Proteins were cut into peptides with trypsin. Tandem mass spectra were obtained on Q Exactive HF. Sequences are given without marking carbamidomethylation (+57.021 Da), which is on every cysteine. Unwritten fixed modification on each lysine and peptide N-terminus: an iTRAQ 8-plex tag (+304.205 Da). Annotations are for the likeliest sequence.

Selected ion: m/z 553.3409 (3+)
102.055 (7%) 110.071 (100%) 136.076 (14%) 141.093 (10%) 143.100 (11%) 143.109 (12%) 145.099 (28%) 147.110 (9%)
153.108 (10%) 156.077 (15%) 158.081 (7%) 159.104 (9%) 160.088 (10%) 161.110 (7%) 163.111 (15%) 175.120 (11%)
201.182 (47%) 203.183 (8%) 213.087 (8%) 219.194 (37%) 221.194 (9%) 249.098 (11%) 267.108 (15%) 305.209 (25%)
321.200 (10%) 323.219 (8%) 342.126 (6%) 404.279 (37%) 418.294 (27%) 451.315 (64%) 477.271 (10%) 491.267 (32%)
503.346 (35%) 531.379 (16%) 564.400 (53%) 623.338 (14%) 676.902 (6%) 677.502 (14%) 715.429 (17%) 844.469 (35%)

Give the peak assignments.
y1	451.315
y2	564.400
b1	404.279
b2	503.346
b4	715.429
b5	844.469
b6²⁺	491.267
internal PD	213.087
internal EH-H2O	249.098
internal EH	267.108
internal PDE	342.126
Imm-E	102.055
Imm-H	110.071
whole tag	305.209

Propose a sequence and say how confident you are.
VVPDEHIIK (high, 99%)